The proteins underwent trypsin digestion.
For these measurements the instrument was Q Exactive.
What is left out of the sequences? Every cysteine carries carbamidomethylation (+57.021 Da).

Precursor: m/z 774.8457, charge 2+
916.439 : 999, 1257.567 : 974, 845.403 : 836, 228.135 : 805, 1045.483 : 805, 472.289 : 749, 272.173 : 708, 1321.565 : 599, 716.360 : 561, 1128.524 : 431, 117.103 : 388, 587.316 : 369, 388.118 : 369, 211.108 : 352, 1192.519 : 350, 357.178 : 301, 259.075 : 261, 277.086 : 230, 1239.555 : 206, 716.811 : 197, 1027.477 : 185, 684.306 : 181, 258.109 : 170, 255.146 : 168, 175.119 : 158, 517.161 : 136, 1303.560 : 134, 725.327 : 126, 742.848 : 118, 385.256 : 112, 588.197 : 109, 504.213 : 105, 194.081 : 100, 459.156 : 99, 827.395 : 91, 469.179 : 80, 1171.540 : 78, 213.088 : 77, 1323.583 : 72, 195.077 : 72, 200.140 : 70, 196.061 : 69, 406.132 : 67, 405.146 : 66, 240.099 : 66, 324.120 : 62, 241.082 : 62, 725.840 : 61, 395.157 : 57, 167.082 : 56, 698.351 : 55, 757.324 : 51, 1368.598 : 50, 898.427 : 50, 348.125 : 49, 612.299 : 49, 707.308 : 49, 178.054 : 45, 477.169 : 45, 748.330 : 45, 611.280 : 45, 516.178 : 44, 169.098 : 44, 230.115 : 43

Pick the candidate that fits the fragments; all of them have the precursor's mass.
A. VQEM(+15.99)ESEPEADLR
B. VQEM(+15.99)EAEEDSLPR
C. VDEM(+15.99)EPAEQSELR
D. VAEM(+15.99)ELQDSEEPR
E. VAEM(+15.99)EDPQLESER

Answer: B
b and y ions matched: 8 for A, 14 for B, 1 for C, 2 for D and 1 for E.

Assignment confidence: 0.99
Peak labels: 175.119 y1 | 200.140 a2 | 211.108 b2-NH3 | 228.135 b2 | 230.115 int. QE-CO | 240.099 int. QE-H2O | 255.146 y2-NH3 | 258.109 int. QE | 259.075 int. EM(+15.99)-H2O | 272.173 y2 | 277.086 int. EM(+15.99) | 348.125 int. M(+15.99)EA | 357.178 b3 | 385.256 y3 | 388.118 int. EM(+15.99)E-H2O | 405.146 int. QEM(+15.99) | 406.132 int. EM(+15.99)E | 472.289 y4 | 477.169 int. EM(+15.99)EA | 504.213 b4 | 587.316 y5 | 698.351 y6-H2O | 716.360 y6 | 742.848 precursor-CH4SO^2 | 827.395 y7-H2O | 845.403 y7 | 898.427 y8-H2O | 916.439 y8 | 1027.477 y9-H2O | 1045.483 y9 | 1128.524 y10-CH4SO | 1192.519 y10 | 1257.567 y11-CH4SO | 1303.560 y11-H2O | 1321.565 y11